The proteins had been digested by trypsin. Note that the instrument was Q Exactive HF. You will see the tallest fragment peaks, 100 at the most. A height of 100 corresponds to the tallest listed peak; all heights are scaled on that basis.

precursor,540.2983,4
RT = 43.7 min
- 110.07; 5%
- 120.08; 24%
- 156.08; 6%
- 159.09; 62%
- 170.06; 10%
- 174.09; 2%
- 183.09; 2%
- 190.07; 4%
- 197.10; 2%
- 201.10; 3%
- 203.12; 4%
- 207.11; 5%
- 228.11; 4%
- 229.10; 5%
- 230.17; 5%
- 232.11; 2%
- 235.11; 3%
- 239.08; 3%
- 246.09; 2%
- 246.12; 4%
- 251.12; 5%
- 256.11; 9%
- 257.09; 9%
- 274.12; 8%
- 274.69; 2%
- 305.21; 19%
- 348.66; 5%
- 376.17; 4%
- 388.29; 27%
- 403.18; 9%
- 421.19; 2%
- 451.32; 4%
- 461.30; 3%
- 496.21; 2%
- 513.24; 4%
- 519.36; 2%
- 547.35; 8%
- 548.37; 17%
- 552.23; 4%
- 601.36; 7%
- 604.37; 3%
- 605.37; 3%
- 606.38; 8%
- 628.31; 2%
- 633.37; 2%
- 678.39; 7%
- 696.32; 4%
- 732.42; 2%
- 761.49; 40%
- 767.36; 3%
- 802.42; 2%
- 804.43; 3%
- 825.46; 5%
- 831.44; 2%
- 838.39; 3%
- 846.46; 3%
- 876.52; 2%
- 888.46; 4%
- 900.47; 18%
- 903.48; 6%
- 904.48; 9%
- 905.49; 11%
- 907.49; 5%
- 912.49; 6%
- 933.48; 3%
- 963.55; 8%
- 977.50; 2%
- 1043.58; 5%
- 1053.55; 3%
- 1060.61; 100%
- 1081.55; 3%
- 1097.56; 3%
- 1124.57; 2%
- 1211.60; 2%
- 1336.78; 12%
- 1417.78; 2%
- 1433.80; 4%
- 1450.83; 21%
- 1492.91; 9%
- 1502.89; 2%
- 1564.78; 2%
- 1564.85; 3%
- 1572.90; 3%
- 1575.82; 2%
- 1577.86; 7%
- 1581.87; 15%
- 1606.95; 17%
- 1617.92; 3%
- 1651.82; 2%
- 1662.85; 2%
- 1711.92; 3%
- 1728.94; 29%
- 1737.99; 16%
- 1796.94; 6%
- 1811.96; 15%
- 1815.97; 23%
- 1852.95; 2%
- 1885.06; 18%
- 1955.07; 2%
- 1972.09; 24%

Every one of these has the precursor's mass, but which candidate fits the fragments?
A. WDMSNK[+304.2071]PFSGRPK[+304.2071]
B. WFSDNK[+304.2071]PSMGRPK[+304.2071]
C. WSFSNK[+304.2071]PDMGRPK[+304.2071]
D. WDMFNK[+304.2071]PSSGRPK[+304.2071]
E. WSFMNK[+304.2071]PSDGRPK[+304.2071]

The answer is E.

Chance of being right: 0.99
Fragment assignments: imm F = 120.08; imm W = 159.09; internal SF-CO = 207.11; internal SF = 235.11; internal MN = 246.09; a2 = 246.12; b2-H2O = 256.11; b2 = 274.12; y2++ = 274.69; tag ion = 305.21; b3-H2O = 403.18; b3 = 421.19; y1 = 451.32; internal PSDGR = 513.24; internal NK[+304.2071]-CO = 519.36; internal NK[+304.2071] = 547.35; y2 = 548.37; b4 = 552.23; internal MNK[+304.2071] = 678.39; internal K[+304.2071]PSD = 732.42; y4 = 761.49; internal FMNK[+304.2071] = 825.46; y5 = 876.52; y6 = 963.55; y7-NH3 = 1043.58; y7 = 1060.61; b6-NH3 = 1081.55; y8 = 1492.91; y9 = 1606.95; y10 = 1737.99; y11 = 1885.06; y12-NH3 = 1955.07; y12 = 1972.09